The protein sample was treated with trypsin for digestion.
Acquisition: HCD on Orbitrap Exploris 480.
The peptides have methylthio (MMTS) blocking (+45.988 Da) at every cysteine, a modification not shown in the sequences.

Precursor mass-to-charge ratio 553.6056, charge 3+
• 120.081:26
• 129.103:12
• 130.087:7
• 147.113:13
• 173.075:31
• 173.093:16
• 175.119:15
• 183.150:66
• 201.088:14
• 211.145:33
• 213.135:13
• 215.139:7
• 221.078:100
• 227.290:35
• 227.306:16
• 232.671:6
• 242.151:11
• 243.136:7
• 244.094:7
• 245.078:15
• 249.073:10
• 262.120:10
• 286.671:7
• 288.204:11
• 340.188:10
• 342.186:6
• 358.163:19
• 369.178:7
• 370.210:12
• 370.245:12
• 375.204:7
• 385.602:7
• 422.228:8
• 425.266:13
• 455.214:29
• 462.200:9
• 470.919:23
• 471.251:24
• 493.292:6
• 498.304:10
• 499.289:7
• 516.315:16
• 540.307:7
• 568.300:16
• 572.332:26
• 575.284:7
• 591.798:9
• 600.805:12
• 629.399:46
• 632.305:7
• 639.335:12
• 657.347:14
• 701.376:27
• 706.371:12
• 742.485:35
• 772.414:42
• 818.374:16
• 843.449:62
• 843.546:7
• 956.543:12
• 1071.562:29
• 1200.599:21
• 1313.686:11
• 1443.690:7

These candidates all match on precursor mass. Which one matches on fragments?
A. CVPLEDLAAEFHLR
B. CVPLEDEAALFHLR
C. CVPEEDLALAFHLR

The answer is A. Tally of matched b and y ions: 17 for A, 13 for B and 9 for C.

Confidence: 0.99
Ion assignments: F immonium 120.081 | internal AE-28 173.093 | y1 175.119 | internal PL-28 183.150 | internal AE 201.088 | internal PL 211.145 | y3^2+ 213.135 | internal LE-28 215.139 | a2 221.078 | internal LE 243.136 | internal ED 245.078 | b2 249.073 | y4^2+ 286.671 | y2 288.204 | internal PLE 340.188 | y5-18^2+ 342.186 | internal LED 358.163 | y7^2+ 422.228 | y3 425.266 | internal PLED 455.214 | y12^3+ 470.919 | y12^3+ isotope 471.251 | internal PLEDL 568.300 | y4 572.332 | y10-18^2+ 591.798 | y10^2+ 600.805 | internal PLEDLA 639.335 | y11^2+ 657.347 | y5 701.376 | y6 772.414 | y7 843.449 | y8 956.543 | y9 1071.562 | y10 1200.599 | y11 1313.686